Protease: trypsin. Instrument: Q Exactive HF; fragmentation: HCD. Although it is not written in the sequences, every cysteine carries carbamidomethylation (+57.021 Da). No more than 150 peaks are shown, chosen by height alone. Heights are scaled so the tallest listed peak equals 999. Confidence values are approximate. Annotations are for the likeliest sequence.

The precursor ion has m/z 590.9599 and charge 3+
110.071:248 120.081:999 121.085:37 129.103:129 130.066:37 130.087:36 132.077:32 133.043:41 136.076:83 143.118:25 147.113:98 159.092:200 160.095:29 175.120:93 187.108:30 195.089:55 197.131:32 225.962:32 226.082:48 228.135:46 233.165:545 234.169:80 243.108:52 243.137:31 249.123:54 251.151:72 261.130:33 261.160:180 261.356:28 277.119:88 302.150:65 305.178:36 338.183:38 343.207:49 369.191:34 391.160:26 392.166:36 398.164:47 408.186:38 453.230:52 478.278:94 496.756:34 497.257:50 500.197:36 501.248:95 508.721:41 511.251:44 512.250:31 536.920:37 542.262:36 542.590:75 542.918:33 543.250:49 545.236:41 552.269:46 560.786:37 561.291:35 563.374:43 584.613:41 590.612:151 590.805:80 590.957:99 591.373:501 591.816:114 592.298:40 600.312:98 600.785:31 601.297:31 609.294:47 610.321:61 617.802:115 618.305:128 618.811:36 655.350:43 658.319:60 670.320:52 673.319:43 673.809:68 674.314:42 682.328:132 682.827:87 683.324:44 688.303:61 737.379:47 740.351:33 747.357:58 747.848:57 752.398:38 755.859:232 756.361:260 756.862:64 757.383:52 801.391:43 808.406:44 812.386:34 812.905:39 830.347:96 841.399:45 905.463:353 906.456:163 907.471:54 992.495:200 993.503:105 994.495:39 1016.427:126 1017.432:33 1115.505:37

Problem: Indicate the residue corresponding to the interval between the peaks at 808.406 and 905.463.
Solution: A difference of 97.057 is observed; it matches proline (P), residue mass 97.053.

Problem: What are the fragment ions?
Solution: y1 +R (175.120), y2 +Y (338.183), y3 +Y (501.248), y4 +V (600.312), y5 +H (737.379), y5++ (369.191), y6 +A (808.406), y7 +P (905.463), y7++ (453.230), y8 +S (992.495), y8++ (496.756), y9++ +Q (560.786), y10++ +N (617.802), y11++ +E (682.328), y12++ +F (755.859), y13++ +L (812.386), b2 +FL (261.160), y9-NH3++ (552.269), y10-NH3++ (609.294), y11-H2O++ (673.319), y11-NH3++ (673.809), y12-NH3++ (747.357), a2 (233.165), prec+++ (590.957), int(NQ) (243.108), int(FE-CO) (249.123), int(FE) (277.119), int(FEN) (391.160), H immonium (110.071), F immonium (120.081), Y immonium (136.076), F immonium isotope (121.085), a2 isotope (234.169), y9++ isotope (561.291), y10++ isotope (618.305), y10++ 2nd isotope (618.811), y11-NH3++ isotope (674.314), y11++ isotope (682.827), y11++ 2nd isotope (683.324), y12++ isotope (756.361), y12++ 2nd isotope (756.862), y8 isotope (993.503)

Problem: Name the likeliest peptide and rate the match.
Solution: FLFENQSPAHVYYR
Posterior probability: 99%
Likely co-fragmented peptide: FPNADLVWCQEEHK/3 at m/z 591.61, with y1 (147.113), y4 (542.262), b5 (545.236), b6 (658.319), y5 (670.320), y6 (830.347), y7 (1016.427)